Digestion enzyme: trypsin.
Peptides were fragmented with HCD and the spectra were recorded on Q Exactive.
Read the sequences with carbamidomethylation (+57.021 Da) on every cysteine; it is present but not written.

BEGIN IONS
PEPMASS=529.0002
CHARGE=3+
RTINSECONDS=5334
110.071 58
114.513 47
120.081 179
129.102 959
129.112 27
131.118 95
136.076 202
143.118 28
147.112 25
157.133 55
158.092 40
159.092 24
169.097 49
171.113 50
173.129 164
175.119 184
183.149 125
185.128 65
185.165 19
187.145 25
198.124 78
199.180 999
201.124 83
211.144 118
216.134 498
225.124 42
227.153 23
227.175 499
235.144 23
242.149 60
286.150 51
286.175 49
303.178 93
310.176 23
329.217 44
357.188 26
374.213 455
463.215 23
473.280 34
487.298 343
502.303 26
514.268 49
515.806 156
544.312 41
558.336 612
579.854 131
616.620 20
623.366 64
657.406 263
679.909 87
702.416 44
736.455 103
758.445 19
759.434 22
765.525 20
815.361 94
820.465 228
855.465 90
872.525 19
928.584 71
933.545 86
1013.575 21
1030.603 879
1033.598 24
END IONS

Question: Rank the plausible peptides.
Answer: ILISKPLYVALAQR [99%]

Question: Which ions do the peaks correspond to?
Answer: 199.180 -> a(2), 1030.603 -> y(9), 558.336 -> y(5), 227.175 -> b(2), 216.134 -> int SK, 374.213 -> y(3), 487.298 -> y(4), 657.406 -> y(6), 820.465 -> y(7), 136.076 -> Imm-Y, 175.119 -> y(1), 173.129 -> int IS-CO, 515.806 -> y(9)++, 579.854 -> y(10)++, 183.149 -> int PL-CO, 211.144 -> int PL, 736.455 -> y(13)++, 303.178 -> y(2), 679.909 -> y(12)++, 933.545 -> y(8), 201.124 -> int IS, 198.124 -> int SK-H2O, 928.584 -> b(8), 185.128 -> int AL, 623.366 -> y(11)++, 157.133 -> int AL-CO, 286.150 -> y(2)-NH3, 171.113 -> int VA, 329.217 -> int ISK, 544.312 -> int PLYVA, 158.092 -> y(1)-NH3, 143.118 -> int VA-CO, 129.112 -> Imm-R, 502.303 -> int KPLY, 357.188 -> y(3)-NH3, 1013.575 -> y(9)-NH3, 765.525 -> b(7)

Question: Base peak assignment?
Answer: m/z 199.180 is assigned as a(2), that is, the first 2 residues (IL), charge 1+, minus CO.

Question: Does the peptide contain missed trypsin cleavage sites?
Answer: No.